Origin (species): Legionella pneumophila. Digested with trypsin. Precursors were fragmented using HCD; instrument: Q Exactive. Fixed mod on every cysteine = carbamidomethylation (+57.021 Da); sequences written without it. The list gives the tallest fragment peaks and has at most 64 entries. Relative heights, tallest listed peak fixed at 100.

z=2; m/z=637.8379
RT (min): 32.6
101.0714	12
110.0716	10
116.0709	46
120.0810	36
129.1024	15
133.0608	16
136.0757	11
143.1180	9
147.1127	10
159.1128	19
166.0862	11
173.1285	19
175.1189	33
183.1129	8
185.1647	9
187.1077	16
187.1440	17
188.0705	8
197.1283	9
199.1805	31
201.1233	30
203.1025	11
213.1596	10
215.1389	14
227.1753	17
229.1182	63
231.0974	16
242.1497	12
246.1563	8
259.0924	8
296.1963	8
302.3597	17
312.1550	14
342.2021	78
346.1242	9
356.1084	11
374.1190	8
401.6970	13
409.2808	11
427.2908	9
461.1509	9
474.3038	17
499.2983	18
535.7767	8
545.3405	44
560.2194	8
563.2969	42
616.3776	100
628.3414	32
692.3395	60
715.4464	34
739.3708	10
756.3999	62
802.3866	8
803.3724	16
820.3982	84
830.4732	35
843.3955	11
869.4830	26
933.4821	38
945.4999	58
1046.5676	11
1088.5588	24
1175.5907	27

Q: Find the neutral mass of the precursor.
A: Result 1273.661 Da; calc: (m/z − 1.00728) × 2.

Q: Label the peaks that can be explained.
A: imm Q = 101.0714; y1 = 175.1189; a2 = 201.1233; b2 = 229.1182; y2 = 246.1563; b3 = 342.2021; y7-H2O 2+ = 401.6970; y5-CH4SO = 499.2983; y5 = 563.2969; y6-CH4SO = 628.3414; y6 = 692.3395; y7-CH4SO = 756.3999; y7-H2O = 802.3866; y7-NH3 = 803.3724; y7 = 820.3982; y8-CH4SO = 869.4830; y8 = 933.4821; y9 = 1046.5676

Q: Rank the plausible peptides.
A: LDLLQEGM[+15.9949]LAR, 0.90

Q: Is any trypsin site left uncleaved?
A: No missed sites.